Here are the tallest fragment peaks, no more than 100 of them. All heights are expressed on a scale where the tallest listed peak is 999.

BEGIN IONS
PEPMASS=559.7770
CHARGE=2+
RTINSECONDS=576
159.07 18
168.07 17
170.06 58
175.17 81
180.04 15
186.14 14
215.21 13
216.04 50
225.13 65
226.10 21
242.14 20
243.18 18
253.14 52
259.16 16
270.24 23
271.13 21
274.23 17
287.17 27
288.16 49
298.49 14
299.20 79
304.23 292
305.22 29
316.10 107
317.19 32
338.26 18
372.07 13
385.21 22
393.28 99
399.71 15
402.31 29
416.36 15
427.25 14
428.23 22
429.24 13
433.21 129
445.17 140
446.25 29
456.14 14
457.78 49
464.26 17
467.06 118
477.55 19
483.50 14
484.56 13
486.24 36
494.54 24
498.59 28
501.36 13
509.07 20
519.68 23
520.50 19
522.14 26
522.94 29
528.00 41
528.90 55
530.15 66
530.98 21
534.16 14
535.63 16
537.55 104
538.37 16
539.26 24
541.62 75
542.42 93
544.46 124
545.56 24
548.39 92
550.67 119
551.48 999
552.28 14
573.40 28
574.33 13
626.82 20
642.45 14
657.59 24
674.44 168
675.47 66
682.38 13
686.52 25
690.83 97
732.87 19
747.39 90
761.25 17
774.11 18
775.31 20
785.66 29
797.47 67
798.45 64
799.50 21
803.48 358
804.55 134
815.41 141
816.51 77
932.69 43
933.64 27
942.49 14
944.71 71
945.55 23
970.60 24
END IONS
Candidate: WEEIKEER
Match confidence: 0.99
Calculated monoisotopic mass: 1117.5404 Da
Matched intensity: 39%
Cleavages seen: 6 of 7
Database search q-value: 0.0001
Protein match: Enoyl-CoA hydratase/isomerase domain-containing protein (Tb11.01.1910, Q383R4)
Species: Trypanosoma brucei
Order not fixed by the main ion series: I4-K5
Interpreted peaks: y6 = 803.48; y2 = 304.23; y5 = 674.44; b6 = 815.41; b3 = 445.17; y6 isotope = 804.55; y3 = 433.21; p-18^2 = 550.67; y7^2 = 467.06; b2 = 316.10; y6-18^2 = 393.28; y1 = 175.17; b6 isotope = 816.51; b6-18 = 797.47; y5 isotope = 675.47; a2 = 288.16; b3 isotope = 446.25; y6^2 = 402.31; y2-17 = 287.17; b5 = 686.52

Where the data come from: Derived from Trypanosoma brucei brucei TREU927. Sample conditions: strain: TREU927; material: affinity-purified mitoribosomal small subunit assembly intermediate. Proteins were cut into peptides with trypsin. The instrument in this experiment was LTQ Orbitrap Elite. Low-resolution MS/MS; allow 0.5 m/z on fragment masses.